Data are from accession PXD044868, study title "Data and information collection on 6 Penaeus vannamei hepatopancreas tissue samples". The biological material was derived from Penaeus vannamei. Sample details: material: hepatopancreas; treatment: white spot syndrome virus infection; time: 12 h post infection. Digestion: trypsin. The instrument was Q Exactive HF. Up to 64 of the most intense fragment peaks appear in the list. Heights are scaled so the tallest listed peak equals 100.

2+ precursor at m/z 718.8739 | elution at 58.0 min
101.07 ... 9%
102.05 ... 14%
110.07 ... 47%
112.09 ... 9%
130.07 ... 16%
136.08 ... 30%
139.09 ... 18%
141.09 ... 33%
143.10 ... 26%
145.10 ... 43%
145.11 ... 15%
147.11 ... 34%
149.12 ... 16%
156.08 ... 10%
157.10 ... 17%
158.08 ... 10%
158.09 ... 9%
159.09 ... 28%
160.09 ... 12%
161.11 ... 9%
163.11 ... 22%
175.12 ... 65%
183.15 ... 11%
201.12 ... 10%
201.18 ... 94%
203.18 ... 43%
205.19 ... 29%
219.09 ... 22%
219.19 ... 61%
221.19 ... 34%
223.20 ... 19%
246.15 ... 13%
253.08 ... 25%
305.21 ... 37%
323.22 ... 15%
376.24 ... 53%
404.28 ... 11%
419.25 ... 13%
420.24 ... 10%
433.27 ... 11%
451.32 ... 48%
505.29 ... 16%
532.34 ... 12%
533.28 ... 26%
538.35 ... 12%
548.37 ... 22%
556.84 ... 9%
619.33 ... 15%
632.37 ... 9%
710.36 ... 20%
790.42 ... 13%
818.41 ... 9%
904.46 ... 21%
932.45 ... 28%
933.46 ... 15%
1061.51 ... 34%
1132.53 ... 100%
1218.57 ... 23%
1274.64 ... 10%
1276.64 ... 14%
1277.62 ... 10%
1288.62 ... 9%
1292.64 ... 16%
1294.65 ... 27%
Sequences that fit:
  [iTRAQ8plex]-AENVGEWTAR | almost certain, 98%
Error: -2.1 ppm
Bonds covered: 6 of 9
Fragment annotation:
101.07 ... 9% = unassigned
102.05 ... 14% = E immonium
110.07 ... 47% = unassigned
112.09 ... 9% = R-NH3 immonium
130.07 ... 16% = unassigned
136.08 ... 30% = unassigned
139.09 ... 18% = unassigned
141.09 ... 33% = unassigned
143.10 ... 26% = unassigned
145.10 ... 43% = unassigned
145.11 ... 15% = unassigned
147.11 ... 34% = unassigned
149.12 ... 16% = unassigned
156.08 ... 10% = unassigned
157.10 ... 17% = unassigned
158.08 ... 10% = unassigned
158.09 ... 9% = y1-NH3
159.09 ... 28% = W immonium
160.09 ... 12% = unassigned
161.11 ... 9% = unassigned
163.11 ... 22% = unassigned
175.12 ... 65% = y1
183.15 ... 11% = unassigned
201.12 ... 10% = unassigned
201.18 ... 94% = unassigned
203.18 ... 43% = unassigned
205.19 ... 29% = unassigned
219.09 ... 22% = unassigned
219.19 ... 61% = unassigned
221.19 ... 34% = unassigned
223.20 ... 19% = unassigned
246.15 ... 13% = y2
253.08 ... 25% = unassigned
305.21 ... 37% = unassigned
323.22 ... 15% = unassigned
376.24 ... 53% = b1
404.28 ... 11% = unassigned
419.25 ... 13% = unassigned
420.24 ... 10% = unassigned
433.27 ... 11% = unassigned
451.32 ... 48% = unassigned
505.29 ... 16% = b2
532.34 ... 12% = unassigned
533.28 ... 26% = y4
538.35 ... 12% = unassigned
548.37 ... 22% = unassigned
556.84 ... 9% = unassigned
619.33 ... 15% = b3
632.37 ... 9% = unassigned
710.36 ... 20% = p-NH3++
790.42 ... 13% = unassigned
818.41 ... 9% = y7
904.46 ... 21% = b6
932.45 ... 28% = y8
933.46 ... 15% = unassigned
1061.51 ... 34% = y9
1132.53 ... 100% = unassigned
1218.57 ... 23% = unassigned
1274.64 ... 10% = unassigned
1276.64 ... 14% = unassigned
1277.62 ... 10% = unassigned
1288.62 ... 9% = unassigned
1292.64 ... 16% = unassigned
1294.65 ... 27% = unassigned